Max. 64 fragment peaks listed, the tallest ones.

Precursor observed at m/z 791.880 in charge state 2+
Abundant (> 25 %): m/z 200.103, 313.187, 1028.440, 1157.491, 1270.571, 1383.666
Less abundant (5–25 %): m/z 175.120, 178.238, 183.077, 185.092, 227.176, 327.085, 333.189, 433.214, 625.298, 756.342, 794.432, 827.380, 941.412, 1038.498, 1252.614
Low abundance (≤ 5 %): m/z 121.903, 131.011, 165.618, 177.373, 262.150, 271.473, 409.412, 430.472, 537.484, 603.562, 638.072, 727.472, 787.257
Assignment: AQLLESNAMYEASR, secure, 99%
Molecular formula: C66H107N19O24S
Calculated mass: 1581.7457 Da
Share of listed intensity explained: 80%
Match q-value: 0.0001
Species: Trichoplusia ni
Residues whose order the peaks leave open: A1-Q2, Y10-E11
Interpreted peaks: 1157.49 (y10), 1270.57 (y11), 200.10 (b2), 1028.44 (y9), 313.19 (b3), 1383.67 (y12), 756.34 (y6), 941.41 (y8), 175.12 (y1), 227.18 (int LL), 183.08 (b2-17), 333.19 (y3), 625.30 (y5), 827.38 (y7), 262.15 (y2)

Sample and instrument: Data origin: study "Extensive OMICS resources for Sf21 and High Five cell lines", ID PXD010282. The study's record names Spodoptera frugiperda and Trichoplusia ni. Experimental condition: strain: High Five; material: cells; extract: tryptic peptides, high pH reversed-phase prefractionated; method: MaxQuant Andromeda peak list, HCD FTMS. Enzyme used for proteolysis: trypsin. Fragments with a clear isotope pattern were recalculated as singly charged ions.